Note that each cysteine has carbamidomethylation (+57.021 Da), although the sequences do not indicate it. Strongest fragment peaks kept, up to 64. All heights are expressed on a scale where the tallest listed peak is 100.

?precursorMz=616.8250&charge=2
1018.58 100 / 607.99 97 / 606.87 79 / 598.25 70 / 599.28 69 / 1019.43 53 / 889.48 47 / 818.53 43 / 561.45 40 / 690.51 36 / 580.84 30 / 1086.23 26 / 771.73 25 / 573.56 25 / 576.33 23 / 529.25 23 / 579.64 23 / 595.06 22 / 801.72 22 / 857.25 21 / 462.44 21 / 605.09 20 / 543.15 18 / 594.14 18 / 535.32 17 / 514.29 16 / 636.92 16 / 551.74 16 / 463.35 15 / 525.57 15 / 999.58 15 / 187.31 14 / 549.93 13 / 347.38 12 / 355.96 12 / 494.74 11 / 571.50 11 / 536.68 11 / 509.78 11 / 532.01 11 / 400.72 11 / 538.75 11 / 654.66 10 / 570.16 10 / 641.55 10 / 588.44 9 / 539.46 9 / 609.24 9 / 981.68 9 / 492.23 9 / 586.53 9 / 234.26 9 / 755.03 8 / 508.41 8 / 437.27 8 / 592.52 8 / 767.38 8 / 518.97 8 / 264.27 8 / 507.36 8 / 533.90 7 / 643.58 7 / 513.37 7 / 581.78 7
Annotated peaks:
234.26 → y2 +SK
347.38 → y3 +L
462.44 → y4 +D
561.45 → y5 +V
690.51 → y6 +E
818.53 → y7 +Q
889.48 → y8 +A
1018.58 → y9 +E
999.58 → b9
981.68 → b9-H2O
187.31 → a2
607.99 → precursor-H2O++
1019.43 → y9 iso1
Candidates:
  TLEAQEVDLSK: confident, 99%
Modified residues: none
Formula: C52H89N13O21
Calculated monoisotopic mass: 1231.6296 Da
Precursor error: +4.7 ppm
Matched intensity: 36%
Bonds covered: 8 of 10
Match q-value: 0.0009
Species: Serendipita vermifera
Precursor neutral mass: 1231.635 Da
Order not fixed by the main ion series: T1-L2, S10-K11

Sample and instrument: Species of origin: Serendipita vermifera MAFF 305830. Experimental condition: method: 2D LC-MS/MS, LTQ Orbitrap. Enzymatic digestion was performed using trypsin. Expect fragment mass errors of up to 0.5 m/z.